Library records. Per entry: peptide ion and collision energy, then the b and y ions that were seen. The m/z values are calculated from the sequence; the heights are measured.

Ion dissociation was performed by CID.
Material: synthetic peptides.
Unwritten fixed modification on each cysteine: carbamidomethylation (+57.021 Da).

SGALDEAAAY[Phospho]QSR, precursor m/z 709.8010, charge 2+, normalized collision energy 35
216.098 <40> (b3) / 262.151 <60> (y2) / 329.182 <70> (b4) / 390.210 <180> (y3) / 444.209 <160> (b5)
545.714 <20> (y9(2+)) / 573.251 <150> (b6) / 602.256 <210> (y10(2+)) / 633.239 <669> (y4) / 637.774 <60> (y11(2+))
644.289 <320> (b7) / 666.285 <10> (y12(2+)) / 704.276 <519> (y5) / 715.326 <20> (b8) / 775.313 <999> (y6)
786.363 <280> (b9) / 846.351 <559> (y7) / 975.393 <300> (y8) / 1029.392 <160> (b10) / 1090.420 <509> (y9)
1157.451 <90> (b11) / 1203.504 <30> (y10) / 1244.483 <60> (b12)

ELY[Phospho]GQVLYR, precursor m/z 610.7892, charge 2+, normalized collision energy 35
175.119 <30> (y1) / 338.182 <659> (y2) / 451.266 <999> (y3) / 486.164 <10> (b3) / 489.726 <90> (y7(2+))
546.268 <30> (y8(2+)) / 550.335 <350> (y4) / 678.393 <30> (y5) / 735.415 <170> (y6) / 770.312 <30> (b6)
883.396 <30> (b7) / 978.444 <90> (y7) / 1046.459 <20> (b8)

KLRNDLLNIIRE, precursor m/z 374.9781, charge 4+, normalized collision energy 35
209.126 <50> (y3(2+)) / 265.668 <80> (y4(2+)) / 285.180 <10> (b7(3+)) / 304.162 <460> (y2) / 314.182 <20> (b5(2+))
322.690 <20> (y5(2+)) / 323.194 <70> (b8(3+)) / 360.889 <80> (b9(3+)) / 398.584 <140> (b10(3+)) / 417.246 <669> (y3)
419.242 <20> (y10(3+)) / 427.266 <190> (b7(2+)) / 450.617 <40> (b11(3+)) / 484.288 <999> (b8(2+)) / 530.330 <70> (y4)
540.830 <539> (b9(2+))

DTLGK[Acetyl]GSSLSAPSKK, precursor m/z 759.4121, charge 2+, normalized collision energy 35
275.208 <20> (y2) / 330.166 <20> (b3) / 362.240 <20> (y3) / 387.187 <70> (b4) / 451.235 <10> (b9(2+))
459.293 <539> (y4) / 481.269 <20> (y10(2+)) / 530.330 <150> (y5) / 557.293 <160> (b5) / 566.322 <110> (y11(2+))
594.833 <320> (y12(2+)) / 614.314 <50> (b6) / 617.362 <260> (y6) / 651.375 <360> (y13(2+)) / 686.359 <30> (b14(2+))
701.346 <40> (b7) / 701.899 <599> (y14(2+)) / 730.446 <130> (y7) / 788.378 <30> (b8) / 817.478 <170> (y8)
901.463 <30> (b9) / 904.510 <190> (y9) / 961.531 <999> (y10) / 988.495 <50> (b10) / 1059.532 <100> (b11)
1131.637 <80> (y11) / 1188.658 <250> (y12) / 1301.742 <20> (y13) / 1371.711 <40> (b14)

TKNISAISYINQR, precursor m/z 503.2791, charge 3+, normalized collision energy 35
172.600 <60> (b3(2+)) / 175.119 <40> (y1) / 209.114 <10> (y3(2+)) / 229.142 <20> (b4(2+)) / 265.656 <130> (y4(2+))
303.178 <80> (y2) / 308.177 <20> (b6(2+)) / 344.193 <50> (b3) / 347.188 <360> (y5(2+)) / 364.719 <190> (b7(2+))
390.704 <789> (y6(2+)) / 408.235 <280> (b8(2+)) / 417.220 <999> (y3) / 447.246 <140> (y7(2+)) / 457.277 <70> (b4)
482.764 <90> (y8(2+)) / 489.766 <330> (b9(2+)) / 526.280 <30> (y9(2+)) / 530.305 <889> (y4) / 544.309 <20> (b5)
546.308 <729> (b10(2+)) / 582.822 <90> (y10(2+)) / 603.330 <90> (b11(2+)) / 615.346 <280> (b6) / 639.844 <50> (y11(2+))
667.359 <50> (b12(2+)) / 693.368 <280> (y5) / 728.430 <410> (b7) / 780.400 <270> (y6) / 815.462 <180> (b8)
893.484 <10> (y7) / 978.525 <170> (b9)

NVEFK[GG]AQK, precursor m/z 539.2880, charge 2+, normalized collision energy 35
214.119 <260> (b2) / 275.171 <50> (y2) / 294.677 <10> (y4(2+)) / 343.161 <160> (b3) / 346.208 <140> (y3)
368.211 <20> (y5(2+)) / 432.732 <110> (y6(2+)) / 466.235 <30> (b7(2+)) / 482.267 <380> (y7(2+)) / 490.230 <80> (b4)
588.346 <100> (y4) / 732.367 <100> (b5) / 735.415 <390> (y5) / 803.405 <50> (b6) / 864.457 <999> (y6)
931.463 <140> (b7)

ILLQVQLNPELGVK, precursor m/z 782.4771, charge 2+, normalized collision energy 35
227.175 <60> (b2) / 303.203 <100> (y3) / 340.259 <130> (b3) / 416.287 <120> (y4) / 435.258 <30> (y8(2+))
468.318 <150> (b4) / 499.287 <50> (y9(2+)) / 545.329 <60> (y5) / 548.822 <60> (y10(2+)) / 567.386 <290> (b5)
612.851 <200> (y11(2+)) / 642.382 <809> (y6) / 669.393 <799> (y12(2+)) / 695.445 <390> (b6) / 756.425 <999> (y7)
808.529 <360> (b7) / 869.509 <569> (y8) / 922.572 <400> (b8) / 997.568 <739> (y9) / 1019.625 <110> (b9)
1096.636 <639> (y10) / 1148.667 <80> (b10) / 1224.695 <140> (y11) / 1261.751 <130> (b11) / 1318.773 <70> (b12)
1337.779 <70> (y12) / 1417.841 <270> (b13)

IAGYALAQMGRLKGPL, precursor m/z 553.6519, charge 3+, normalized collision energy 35
185.128 <40> (b2) / 229.155 <10> (y2) / 242.150 <10> (b3) / 370.742 <10> (y7(2+)) / 405.213 <20> (b4)
436.263 <10> (y8(2+)) / 476.250 <40> (b5) / 500.292 <30> (y9(2+)) / 527.355 <110> (y5) / 535.811 <120> (y10(2+))
589.334 <10> (b6) / 592.353 <100> (y11(2+)) / 627.871 <220> (y12(2+)) / 660.372 <30> (b7) / 687.390 <10> (b13(2+))
709.403 <50> (y13(2+)) / 715.900 <20> (b14(2+)) / 737.914 <999> (y14(2+)) / 740.478 <20> (y7) / 764.427 <60> (b15(2+))
773.432 <290> (y15(2+))